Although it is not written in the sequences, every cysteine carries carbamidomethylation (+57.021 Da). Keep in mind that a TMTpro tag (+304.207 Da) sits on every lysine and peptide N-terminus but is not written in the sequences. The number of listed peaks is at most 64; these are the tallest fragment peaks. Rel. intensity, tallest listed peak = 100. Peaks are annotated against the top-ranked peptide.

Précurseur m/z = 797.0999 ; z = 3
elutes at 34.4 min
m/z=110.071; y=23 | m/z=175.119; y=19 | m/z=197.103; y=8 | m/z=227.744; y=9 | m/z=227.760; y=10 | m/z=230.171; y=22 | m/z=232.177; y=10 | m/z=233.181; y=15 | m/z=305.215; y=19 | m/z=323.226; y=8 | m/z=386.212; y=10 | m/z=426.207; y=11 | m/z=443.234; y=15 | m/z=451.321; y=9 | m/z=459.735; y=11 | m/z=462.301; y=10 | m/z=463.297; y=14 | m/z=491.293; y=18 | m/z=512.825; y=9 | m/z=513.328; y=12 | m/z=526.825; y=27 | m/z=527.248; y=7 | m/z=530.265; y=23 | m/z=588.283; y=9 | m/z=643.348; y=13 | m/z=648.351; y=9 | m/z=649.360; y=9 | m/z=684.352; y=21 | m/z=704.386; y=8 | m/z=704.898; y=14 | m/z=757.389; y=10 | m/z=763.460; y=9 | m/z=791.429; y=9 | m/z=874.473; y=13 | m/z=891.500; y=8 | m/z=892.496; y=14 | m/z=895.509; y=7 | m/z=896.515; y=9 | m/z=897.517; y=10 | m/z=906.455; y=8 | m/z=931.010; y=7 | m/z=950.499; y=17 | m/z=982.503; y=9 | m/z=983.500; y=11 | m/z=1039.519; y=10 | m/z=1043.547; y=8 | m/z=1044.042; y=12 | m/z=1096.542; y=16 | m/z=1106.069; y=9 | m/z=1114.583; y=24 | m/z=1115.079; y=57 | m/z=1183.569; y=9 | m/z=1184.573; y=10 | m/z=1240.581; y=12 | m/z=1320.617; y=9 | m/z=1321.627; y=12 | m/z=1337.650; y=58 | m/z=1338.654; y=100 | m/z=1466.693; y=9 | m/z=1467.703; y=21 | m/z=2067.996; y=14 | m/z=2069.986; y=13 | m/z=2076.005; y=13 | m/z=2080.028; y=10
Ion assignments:
- y1, 175.119
- intact tag, 305.215
- y4, 386.212
- y5-NH3, 426.207
- y5, 443.234
- b2++, 462.301
- a1, 463.297
- b1, 491.293
- b3++, 526.825
- y6, 530.265
- y7, 643.348
- b8++, 704.386
- y8, 757.389
- precursor-NH3+++, 791.429
- y10, 982.503
- y10 iso1, 983.500
- y11, 1039.519
- y12, 1096.542
- y13, 1183.569
- y13 iso1, 1184.573
- y14, 1240.581
- y15-NH3, 1320.617
- y15-NH3 iso1, 1321.627
- y15, 1337.650
- y16, 1466.693
Best match: WKEPGSGGPQNLSGPGGR (prob. 0.99)
Error: -0.7 ppm
Bonds covered: 14 of 17
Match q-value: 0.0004
Source protein: Nonsense-mediated mRNA decay factor SMG9 (SMG9, Q9H0W8)
Organism: Homo sapiens
Neutral mass: 2388.278 Da
Order not fixed by the main ion series: P9-Q10, P15-G17

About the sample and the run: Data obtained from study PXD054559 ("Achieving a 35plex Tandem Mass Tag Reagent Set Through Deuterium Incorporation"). Material from Homo sapiens was analysed. Experimental condition: material: cells. Protein cleavage by trypsin. Dissociation method: HCD.